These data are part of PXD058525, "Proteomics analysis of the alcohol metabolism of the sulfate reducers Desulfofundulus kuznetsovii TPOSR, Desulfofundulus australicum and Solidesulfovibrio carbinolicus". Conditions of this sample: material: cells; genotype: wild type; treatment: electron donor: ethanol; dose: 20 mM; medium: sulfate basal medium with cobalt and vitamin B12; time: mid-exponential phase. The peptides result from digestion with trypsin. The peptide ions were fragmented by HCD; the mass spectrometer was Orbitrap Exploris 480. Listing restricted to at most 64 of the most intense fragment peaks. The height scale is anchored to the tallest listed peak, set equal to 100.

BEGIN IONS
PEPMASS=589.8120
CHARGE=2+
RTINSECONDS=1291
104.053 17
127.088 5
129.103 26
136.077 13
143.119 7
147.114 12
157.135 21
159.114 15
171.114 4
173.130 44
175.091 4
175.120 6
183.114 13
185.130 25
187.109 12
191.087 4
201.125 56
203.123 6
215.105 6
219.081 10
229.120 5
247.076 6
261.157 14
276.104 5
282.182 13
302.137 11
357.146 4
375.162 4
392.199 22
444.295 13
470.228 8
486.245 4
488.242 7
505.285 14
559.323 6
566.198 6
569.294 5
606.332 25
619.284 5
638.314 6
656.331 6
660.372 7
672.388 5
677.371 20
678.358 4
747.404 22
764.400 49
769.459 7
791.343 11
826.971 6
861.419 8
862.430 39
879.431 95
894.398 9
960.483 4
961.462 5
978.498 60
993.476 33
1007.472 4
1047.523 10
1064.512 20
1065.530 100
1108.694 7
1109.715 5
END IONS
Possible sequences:
* ISVDSATLMNK	0.99
PTMs: none
Chemical formula: C49H87N13O18S
Calculated mass: 1177.6013 Da
Bond coverage: 10 of 10
From protein: 1-deoxy-D-xylulose 5-phosphate reductoisomerase (dxr, A0A4P6HPA3)
Protein positions: 241-251
Fragment assignments:
* 1065.53 = y10
* 879.43 = y8
* 978.50 = y9
* 201.13 = b2
* 764.40 = y7
* 173.13 = a2
* 129.10 = y1-H2O
* 606.33 = y5
* 392.20 = y3
* 677.37 = y6
* 104.05 = imm M
* 159.11 = int(SV-CO)
* 261.16 = y2
* 505.29 = y4
* 183.11 = b2-H2O
* 282.18 = b3-H2O
* 187.11 = int(SV)
* 147.11 = y1
* 302.14 = int(SVD)
* 1047.52 = y10-H2O
* 861.42 = y8-H2O
* 215.11 = int(VD)
* 656.33 = b7-H2O
* 960.48 = y9-H2O